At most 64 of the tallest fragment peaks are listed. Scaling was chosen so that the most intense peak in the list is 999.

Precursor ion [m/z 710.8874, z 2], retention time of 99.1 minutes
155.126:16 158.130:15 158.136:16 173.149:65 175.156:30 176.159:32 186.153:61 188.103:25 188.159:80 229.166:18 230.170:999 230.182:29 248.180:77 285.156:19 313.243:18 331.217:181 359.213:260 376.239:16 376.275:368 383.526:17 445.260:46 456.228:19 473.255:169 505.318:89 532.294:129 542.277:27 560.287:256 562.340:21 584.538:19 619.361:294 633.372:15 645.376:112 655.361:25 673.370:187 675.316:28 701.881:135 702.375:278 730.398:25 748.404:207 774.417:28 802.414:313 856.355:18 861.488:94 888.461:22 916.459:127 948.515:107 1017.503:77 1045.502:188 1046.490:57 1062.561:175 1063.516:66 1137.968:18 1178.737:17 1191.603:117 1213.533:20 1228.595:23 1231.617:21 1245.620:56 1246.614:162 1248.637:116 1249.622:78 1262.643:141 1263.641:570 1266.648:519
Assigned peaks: y1+ = 376.275 | y2+ = 505.318 | y3+ = 619.361 | y4+ = 748.404 | y5+ = 861.488 | y6+ = 948.515 | y7+ = 1062.561 | b1+ = 359.213 | b2+ = 473.255 | b3+ = 560.287 | b4+ = 673.370 | b5+ = 802.414 | b6+ = 916.459 | b7+ = 1045.502 | y4-H2O+ = 730.398 | b2-NH3+ = 456.228 | b3-H2O+ = 542.277 | b4-H2O+ = 655.361 | a1+ = 331.217 | a2+ = 445.260 | a3+ = 532.294 | a4+ = 645.376 | a5+ = 774.417 | a6+ = 888.461 | a7+ = 1017.503 | precursor-H2O++ = 701.881 | precursor-NH3++ = 702.375 | tag ion = 230.170
Sequence: (tmt)-ENSLENEK(tmt)
Assignment confidence: very high
Other possibilities: none found
PTMs: a TMT 6/10/11-plex tag on the N-terminus and a TMT 6/10/11-plex tag on K8; Calculated monoisotopic mass: 1419.7611 Da; Error: -0.6 ppm; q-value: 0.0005; From protein: Glomulin (GLMN, Q92990); Species: Homo sapiens; Order taken from the database: none

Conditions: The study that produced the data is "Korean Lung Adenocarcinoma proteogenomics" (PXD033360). The sample originates from Homo sapiens. The sample: material: lung tissue; clinical group: never-smoker lung adenocarcinoma without EGFR or ALK alteration; extract: tryptic peptides, high-pH reversed-phase fraction, global proteome; fraction: 12. The enzyme used for digestion was trypsin. Measured on Q Exactive (HCD).